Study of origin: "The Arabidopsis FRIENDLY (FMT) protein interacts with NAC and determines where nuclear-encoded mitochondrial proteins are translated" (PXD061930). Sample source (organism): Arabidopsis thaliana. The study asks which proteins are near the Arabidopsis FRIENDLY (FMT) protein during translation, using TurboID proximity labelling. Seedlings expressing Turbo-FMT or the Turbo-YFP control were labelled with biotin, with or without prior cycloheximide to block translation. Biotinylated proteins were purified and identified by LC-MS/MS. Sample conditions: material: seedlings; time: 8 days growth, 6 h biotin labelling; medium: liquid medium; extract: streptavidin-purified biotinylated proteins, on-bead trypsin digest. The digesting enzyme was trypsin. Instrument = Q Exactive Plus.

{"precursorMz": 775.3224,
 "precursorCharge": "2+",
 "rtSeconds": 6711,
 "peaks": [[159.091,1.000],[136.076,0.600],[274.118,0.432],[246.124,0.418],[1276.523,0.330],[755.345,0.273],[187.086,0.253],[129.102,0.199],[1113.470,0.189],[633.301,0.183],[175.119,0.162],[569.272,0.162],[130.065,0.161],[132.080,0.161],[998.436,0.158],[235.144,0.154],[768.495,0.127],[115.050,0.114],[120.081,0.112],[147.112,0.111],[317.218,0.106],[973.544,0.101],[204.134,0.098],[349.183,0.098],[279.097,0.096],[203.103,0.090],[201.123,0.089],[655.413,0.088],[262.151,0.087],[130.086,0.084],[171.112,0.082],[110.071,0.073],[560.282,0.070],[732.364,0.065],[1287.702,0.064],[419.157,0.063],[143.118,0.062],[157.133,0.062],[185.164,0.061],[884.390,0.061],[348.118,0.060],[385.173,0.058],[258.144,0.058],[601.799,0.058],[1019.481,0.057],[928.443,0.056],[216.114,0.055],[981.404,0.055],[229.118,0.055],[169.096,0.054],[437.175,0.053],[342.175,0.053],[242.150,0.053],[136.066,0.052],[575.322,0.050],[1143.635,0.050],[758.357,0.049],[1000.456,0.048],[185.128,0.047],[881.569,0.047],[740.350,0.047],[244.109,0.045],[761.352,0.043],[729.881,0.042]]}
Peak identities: y1 175.12; y2 262.15; y3 349.18; y5 569.27; y6 755.35; y7 884.39; y8 998.44; y10 1276.52; b2 274.12; y8-NH3 981.40; a2 246.12; internal WG-CO 216.11; internal WG 244.11; internal YD 279.10; imm Y 136.08; imm W 159.09
Likeliest peptide: SWYDNEWGYSSR, 0.99
PTMs: none
Chemical formula: C70H88N18O23
Calculated monoisotopic mass: 1548.6270 Da
Matched intensity: 49%
Backbone bonds with an ion: 8 of 11
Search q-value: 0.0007
Observed mass: 1548.630 Da
Cleavage: one end was not made by the enzyme
Stretches of unproven order: S1-W2, Y3-D4, G8-Y9